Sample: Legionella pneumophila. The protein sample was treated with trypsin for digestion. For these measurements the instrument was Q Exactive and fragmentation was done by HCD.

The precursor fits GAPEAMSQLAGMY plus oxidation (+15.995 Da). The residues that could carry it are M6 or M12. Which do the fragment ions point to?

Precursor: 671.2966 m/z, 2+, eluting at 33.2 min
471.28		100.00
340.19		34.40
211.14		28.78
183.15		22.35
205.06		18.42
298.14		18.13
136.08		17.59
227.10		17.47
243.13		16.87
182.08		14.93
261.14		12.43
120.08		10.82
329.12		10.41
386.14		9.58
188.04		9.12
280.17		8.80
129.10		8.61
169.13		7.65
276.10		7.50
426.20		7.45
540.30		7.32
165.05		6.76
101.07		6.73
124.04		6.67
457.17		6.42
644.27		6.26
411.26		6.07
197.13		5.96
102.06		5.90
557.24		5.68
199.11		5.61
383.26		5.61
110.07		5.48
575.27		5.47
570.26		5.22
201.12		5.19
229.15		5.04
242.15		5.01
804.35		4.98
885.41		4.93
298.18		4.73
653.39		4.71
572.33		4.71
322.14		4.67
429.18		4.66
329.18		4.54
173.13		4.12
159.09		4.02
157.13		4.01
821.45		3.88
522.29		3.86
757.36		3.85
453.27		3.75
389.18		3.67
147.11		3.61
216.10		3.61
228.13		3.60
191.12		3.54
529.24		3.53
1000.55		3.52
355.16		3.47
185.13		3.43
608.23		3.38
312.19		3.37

Localization to M12 is in line with y2 at 329.12, y3 at 386.14 and y4 at 457.17; localization to M6 is not. It is on M12, making the peptide GAPEAMSQLAGM(+15.99)Y.

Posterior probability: 0.99
Peaks accounted for: 101.07 a2 | 102.06 imm(E) | 136.08 imm(Y) | 182.08 y1 | 322.14 y3-CH4SO | 329.12 y2 | 355.16 b4 | 386.14 y3 | 426.20 b5 | 457.17 y4 | 529.24 a6 | 557.24 b6 | 570.26 y5 | 644.27 b7 | 885.41 b9